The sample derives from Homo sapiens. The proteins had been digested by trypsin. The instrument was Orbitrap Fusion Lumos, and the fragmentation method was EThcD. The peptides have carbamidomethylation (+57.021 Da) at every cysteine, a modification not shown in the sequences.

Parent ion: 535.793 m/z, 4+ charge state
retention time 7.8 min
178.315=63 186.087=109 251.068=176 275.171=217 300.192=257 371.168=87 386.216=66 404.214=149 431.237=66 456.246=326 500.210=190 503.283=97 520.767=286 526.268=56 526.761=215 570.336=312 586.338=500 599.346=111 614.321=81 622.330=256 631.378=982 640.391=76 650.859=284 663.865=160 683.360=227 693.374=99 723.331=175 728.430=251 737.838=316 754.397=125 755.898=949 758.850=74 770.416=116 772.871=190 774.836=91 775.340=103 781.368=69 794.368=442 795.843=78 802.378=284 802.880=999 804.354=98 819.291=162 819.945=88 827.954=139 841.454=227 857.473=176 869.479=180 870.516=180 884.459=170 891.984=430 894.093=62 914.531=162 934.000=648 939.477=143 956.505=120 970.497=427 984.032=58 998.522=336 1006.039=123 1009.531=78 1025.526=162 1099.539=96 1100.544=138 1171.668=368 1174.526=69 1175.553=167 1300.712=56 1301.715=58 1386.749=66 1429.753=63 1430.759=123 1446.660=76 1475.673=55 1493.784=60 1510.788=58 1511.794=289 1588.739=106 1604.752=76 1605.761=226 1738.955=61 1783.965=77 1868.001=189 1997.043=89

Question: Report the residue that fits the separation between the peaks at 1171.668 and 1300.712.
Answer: The distance between the peaks is 129.044, which fits the residue mass of glutamate (E), 129.043.

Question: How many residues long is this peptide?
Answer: Its length is 18 residues.

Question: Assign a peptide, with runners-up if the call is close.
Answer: KEEVKSPVKEEEKPQEVK (confidence 99%)

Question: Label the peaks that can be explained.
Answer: 275.171 [c2]; 404.214 [c3]; 503.283 [y4]; 586.338 [c10++]; 614.321 [z10++]; 622.330 [y10++]; 631.378 [c5]; 650.859 [c11++]; 728.430 [y6]; 755.898 [z13++]; 819.945 [z14++]; 827.954 [y14++]; 841.454 [z7]; 857.473 [y7]; 869.479 [z15++]; 891.984 [c15++]; 914.531 [c8]; 934.000 [z16++]; 939.477 [b16-NH3++]; 956.505 [c16++]; 970.497 [z8]; 998.522 [z17++]; 1006.039 [c17++]; 1099.539 [z9]; 1100.544 [z9+H]; 1171.668 [c10]; 1300.712 [c11]; 1301.715 [c11 isotope]; 1429.753 [c12]; 1510.788 [z13]; 1511.794 [z13+H]; 1738.955 [z15+H]; 1868.001 [z16+H]; 1997.043 [z17+H]

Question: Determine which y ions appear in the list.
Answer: y4, y6, y7, y10 and y14.

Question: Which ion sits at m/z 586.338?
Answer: m/z 586.338 corresponds to c10++, i.e. the first 10 residues (KEEVKSPVKE), charge 2+.